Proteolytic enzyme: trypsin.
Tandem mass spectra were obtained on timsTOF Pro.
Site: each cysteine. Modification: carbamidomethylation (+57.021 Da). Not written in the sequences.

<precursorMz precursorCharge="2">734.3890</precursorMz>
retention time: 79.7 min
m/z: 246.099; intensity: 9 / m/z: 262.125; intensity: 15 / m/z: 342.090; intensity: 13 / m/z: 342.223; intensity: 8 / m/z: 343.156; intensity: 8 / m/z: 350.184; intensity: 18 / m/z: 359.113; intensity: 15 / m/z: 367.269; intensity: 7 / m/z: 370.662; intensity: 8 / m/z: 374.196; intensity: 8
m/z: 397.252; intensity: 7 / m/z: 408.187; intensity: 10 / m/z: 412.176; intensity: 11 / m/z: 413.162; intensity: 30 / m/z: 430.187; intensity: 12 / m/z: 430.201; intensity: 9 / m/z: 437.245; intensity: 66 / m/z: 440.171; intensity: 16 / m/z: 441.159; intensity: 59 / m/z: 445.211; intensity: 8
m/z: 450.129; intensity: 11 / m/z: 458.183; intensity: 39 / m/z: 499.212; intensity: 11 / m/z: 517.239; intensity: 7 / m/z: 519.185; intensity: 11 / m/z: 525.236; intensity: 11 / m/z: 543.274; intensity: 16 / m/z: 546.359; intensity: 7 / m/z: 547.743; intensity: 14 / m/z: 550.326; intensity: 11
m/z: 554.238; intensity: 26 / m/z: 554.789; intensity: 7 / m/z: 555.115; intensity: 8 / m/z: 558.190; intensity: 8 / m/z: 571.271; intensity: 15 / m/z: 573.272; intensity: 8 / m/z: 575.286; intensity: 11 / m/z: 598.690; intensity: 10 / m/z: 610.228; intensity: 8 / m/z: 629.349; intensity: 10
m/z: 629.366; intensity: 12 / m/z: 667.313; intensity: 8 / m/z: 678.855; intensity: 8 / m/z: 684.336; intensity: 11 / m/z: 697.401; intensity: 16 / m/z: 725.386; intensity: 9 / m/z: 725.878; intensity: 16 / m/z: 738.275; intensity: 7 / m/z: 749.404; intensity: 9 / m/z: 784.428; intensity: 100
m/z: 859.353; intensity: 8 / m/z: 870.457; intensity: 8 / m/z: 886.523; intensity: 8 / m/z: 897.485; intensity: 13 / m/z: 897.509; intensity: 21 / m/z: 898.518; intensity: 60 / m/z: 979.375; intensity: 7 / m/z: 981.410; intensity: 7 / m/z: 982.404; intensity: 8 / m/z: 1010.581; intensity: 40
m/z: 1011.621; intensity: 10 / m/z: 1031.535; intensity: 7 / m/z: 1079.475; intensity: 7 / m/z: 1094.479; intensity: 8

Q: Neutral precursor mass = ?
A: 1466.763 Da = 2 × (m/z − 1.00728).

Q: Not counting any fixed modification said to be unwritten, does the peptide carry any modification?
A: No, there is none to report.

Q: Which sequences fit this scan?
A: QDDVLISFLPLAH (99%)

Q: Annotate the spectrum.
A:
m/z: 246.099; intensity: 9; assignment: n/a / m/z: 262.125; intensity: 15; assignment: n/a / m/z: 342.090; intensity: 13; assignment: b3-NH3 / m/z: 342.223; intensity: 8; assignment: n/a / m/z: 343.156; intensity: 8; assignment: n/a / m/z: 350.184; intensity: 18; assignment: n/a / m/z: 359.113; intensity: 15; assignment: b3 / m/z: 367.269; intensity: 7; assignment: n/a / m/z: 370.662; intensity: 8; assignment: n/a / m/z: 374.196; intensity: 8; assignment: n/a
m/z: 397.252; intensity: 7; assignment: n/a / m/z: 408.187; intensity: 10; assignment: n/a / m/z: 412.176; intensity: 11; assignment: n/a / m/z: 413.162; intensity: 30; assignment: n/a / m/z: 430.187; intensity: 12; assignment: a4 / m/z: 430.201; intensity: 9; assignment: n/a / m/z: 437.245; intensity: 66; assignment: y4 / m/z: 440.171; intensity: 16; assignment: b4-H2O / m/z: 441.159; intensity: 59; assignment: b4-NH3 / m/z: 445.211; intensity: 8; assignment: n/a
m/z: 450.129; intensity: 11; assignment: n/a / m/z: 458.183; intensity: 39; assignment: b4 / m/z: 499.212; intensity: 11; assignment: n/a / m/z: 517.239; intensity: 7; assignment: n/a / m/z: 519.185; intensity: 11; assignment: n/a / m/z: 525.236; intensity: 11; assignment: n/a / m/z: 543.274; intensity: 16; assignment: a5 / m/z: 546.359; intensity: 7; assignment: n/a / m/z: 547.743; intensity: 14; assignment: n/a / m/z: 550.326; intensity: 11; assignment: y5
m/z: 554.238; intensity: 26; assignment: b5-NH3 / m/z: 554.789; intensity: 7; assignment: n/a / m/z: 555.115; intensity: 8; assignment: n/a / m/z: 558.190; intensity: 8; assignment: n/a / m/z: 571.271; intensity: 15; assignment: b5 / m/z: 573.272; intensity: 8; assignment: n/a / m/z: 575.286; intensity: 11; assignment: n/a / m/z: 598.690; intensity: 10; assignment: n/a / m/z: 610.228; intensity: 8; assignment: n/a / m/z: 629.349; intensity: 10; assignment: n/a
m/z: 629.366; intensity: 12; assignment: n/a / m/z: 667.313; intensity: 8; assignment: b6-NH3 / m/z: 678.855; intensity: 8; assignment: n/a / m/z: 684.336; intensity: 11; assignment: n/a / m/z: 697.401; intensity: 16; assignment: y6 / m/z: 725.386; intensity: 9; assignment: precursor-H2O++ / m/z: 725.878; intensity: 16; assignment: precursor-NH3++ / m/z: 738.275; intensity: 7; assignment: n/a / m/z: 749.404; intensity: 9; assignment: n/a / m/z: 784.428; intensity: 100; assignment: y7
m/z: 859.353; intensity: 8; assignment: n/a / m/z: 870.457; intensity: 8; assignment: n/a / m/z: 886.523; intensity: 8; assignment: n/a / m/z: 897.485; intensity: 13; assignment: n/a / m/z: 897.509; intensity: 21; assignment: y8 / m/z: 898.518; intensity: 60; assignment: n/a / m/z: 979.375; intensity: 7; assignment: n/a / m/z: 981.410; intensity: 7; assignment: n/a / m/z: 982.404; intensity: 8; assignment: n/a / m/z: 1010.581; intensity: 40; assignment: y9
m/z: 1011.621; intensity: 10; assignment: n/a / m/z: 1031.535; intensity: 7; assignment: b9 / m/z: 1079.475; intensity: 7; assignment: n/a / m/z: 1094.479; intensity: 8; assignment: n/a

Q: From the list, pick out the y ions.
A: y4, y5, y6, y7, y8 and y9.